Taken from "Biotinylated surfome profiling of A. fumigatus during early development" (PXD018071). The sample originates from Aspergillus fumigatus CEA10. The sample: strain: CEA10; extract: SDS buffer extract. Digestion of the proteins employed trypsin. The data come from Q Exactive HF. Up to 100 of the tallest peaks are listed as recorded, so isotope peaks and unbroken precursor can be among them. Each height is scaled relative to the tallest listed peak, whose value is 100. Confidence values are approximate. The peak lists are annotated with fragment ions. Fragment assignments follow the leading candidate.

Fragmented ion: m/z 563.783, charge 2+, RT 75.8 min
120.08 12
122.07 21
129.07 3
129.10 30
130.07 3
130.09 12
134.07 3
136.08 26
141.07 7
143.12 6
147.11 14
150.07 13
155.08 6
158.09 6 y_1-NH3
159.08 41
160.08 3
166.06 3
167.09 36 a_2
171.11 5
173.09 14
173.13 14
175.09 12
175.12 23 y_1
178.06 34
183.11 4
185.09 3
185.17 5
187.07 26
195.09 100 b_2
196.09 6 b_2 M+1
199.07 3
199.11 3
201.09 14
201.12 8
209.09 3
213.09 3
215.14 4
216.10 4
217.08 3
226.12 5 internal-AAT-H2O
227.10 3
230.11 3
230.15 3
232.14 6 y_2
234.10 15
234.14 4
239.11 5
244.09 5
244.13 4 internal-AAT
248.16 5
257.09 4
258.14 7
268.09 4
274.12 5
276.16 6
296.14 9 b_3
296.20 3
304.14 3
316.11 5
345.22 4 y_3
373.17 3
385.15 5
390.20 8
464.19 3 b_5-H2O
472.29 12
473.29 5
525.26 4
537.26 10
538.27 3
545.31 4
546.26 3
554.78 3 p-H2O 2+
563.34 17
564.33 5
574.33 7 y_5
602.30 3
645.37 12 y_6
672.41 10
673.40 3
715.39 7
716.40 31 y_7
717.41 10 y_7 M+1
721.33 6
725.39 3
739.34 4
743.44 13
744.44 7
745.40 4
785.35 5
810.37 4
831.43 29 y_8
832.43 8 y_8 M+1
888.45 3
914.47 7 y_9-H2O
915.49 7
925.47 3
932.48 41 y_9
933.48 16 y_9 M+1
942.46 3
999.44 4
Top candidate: GHTDAATQLGR (almost certain)
Explained intensity: 37%; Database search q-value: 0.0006; From protein: Nephrocystin 3-like N-terminal domain-containing protein (KXV57_000471, A0A9P8N8D5); Location: 1783-1793; Taxon: Aspergillus fumigatus; Neutral mass: 1125.551 Da; Stretches of unproven order: G1-H2, T7-Q8